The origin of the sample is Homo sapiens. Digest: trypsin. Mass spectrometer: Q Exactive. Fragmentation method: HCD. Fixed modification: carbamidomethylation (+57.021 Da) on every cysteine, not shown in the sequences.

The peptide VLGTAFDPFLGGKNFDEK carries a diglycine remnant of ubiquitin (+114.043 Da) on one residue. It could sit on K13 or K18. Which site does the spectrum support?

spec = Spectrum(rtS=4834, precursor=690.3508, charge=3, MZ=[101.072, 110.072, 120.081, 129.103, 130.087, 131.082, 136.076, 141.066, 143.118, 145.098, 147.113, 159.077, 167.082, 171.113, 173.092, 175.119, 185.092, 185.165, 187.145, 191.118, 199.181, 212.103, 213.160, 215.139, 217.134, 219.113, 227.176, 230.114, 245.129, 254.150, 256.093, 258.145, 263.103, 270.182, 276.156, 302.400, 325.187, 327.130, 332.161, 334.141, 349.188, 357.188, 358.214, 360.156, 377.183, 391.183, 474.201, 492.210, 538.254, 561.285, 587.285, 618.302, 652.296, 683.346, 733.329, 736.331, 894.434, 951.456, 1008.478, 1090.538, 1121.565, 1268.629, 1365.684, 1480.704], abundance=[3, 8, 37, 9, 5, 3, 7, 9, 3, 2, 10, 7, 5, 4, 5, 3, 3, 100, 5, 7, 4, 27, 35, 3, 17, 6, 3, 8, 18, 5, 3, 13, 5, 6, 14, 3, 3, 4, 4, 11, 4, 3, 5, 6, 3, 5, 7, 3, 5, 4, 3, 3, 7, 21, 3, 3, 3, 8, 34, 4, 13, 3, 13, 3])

The position is K13, as in VLGTAFDPFLGGK(+114.04)NFDEK. The fragment evidence, y1 at 147.113, y2 at 276.156 and y4 at 538.254, agrees with K13 but not with K18.

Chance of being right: 99%
Annotation:
  185.165 a2
  120.081 imm F
  213.160 b2
  1008.478 y8
  212.103 int GTA-H2O
  683.346 y11++
  245.129 int PF
  217.134 int PF-CO
  276.156 y2
  1121.565 y9
  1365.684 y11
  258.145 y2-H2O
  334.141 int AFD
  147.113 y1
  129.103 y1-H2O
  141.066 int GT-H2O
  230.114 int GTA
  951.456 y7
  191.118 int AF-CO
  652.296 y5
  159.077 int GT
  360.156 int FDP
  219.113 int AF
  270.182 b3
  263.103 int FD
  358.214 int PFL
  538.254 y4
  173.092 int TA
  391.183 y3
  130.087 y1-NH3
  561.285 y9++
  171.113 int LG
  1480.704 y12
  357.188 int K(+114.04)N
  377.183 int GTAF
  143.118 int LG-CO
  131.082 int GT-CO
  1268.629 y10
  894.434 y6
  145.098 int TA-CO